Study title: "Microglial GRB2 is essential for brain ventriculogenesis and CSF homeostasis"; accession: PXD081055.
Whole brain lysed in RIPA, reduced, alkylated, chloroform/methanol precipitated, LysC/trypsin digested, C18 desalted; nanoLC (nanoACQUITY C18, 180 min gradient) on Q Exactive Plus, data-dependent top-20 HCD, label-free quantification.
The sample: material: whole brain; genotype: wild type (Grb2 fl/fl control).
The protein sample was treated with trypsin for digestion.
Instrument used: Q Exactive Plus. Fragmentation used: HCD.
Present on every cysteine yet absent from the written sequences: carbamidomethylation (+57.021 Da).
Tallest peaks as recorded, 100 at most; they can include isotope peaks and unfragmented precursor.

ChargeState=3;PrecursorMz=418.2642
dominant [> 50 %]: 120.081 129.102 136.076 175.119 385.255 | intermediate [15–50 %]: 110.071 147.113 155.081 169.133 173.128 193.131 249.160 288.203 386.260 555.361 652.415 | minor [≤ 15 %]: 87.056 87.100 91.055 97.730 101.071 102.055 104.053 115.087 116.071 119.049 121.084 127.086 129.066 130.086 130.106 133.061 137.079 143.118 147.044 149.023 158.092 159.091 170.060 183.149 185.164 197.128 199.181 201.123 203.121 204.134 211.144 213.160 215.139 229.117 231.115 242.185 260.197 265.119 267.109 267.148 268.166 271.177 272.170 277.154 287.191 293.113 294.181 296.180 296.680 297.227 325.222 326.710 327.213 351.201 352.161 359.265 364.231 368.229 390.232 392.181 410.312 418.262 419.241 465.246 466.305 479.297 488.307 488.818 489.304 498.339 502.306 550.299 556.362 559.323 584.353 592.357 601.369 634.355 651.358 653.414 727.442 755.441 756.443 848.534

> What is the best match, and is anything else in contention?
#1 YLKPVPGLPLR - confident, 99%

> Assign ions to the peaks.
ion	m/z
y(3)	385.255
immonium Y	136.076
y(1)	175.119
y(5)	555.361
y(6)	652.415
y(2)	288.203
a(2)	249.160
y(3)++	193.131
y(3) 13C	386.260
y(5) 13C	556.362
y(3)-NH3	368.229
int(KPV)	325.222
y(6)++	326.710
b(7)	755.441
y(6) 13C	653.414
p+++	418.262
y(4)	498.339
b(5)	601.369
int(PVPG)	351.201
b(7) 13C	756.443
int(PGL)	268.166
y(8)	848.534
y(6)++ 13C	327.213
b(4)	502.306
immonium Y 13C	137.079
y(1)-NH3	158.092
y(2)-NH3	271.177
b(2)	277.154
y(9)++	488.818
int(PVP)	294.181

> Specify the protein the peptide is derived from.
PDZ domain-containing protein 8 (Pdzd8, B9EJ80), residues 47 to 57.

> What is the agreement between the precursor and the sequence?
We calculate m/z 418.2641, so the error is +0.4 ppm.

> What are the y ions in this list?
y1, y2, y3, y4, y5, y6, y8 and y9.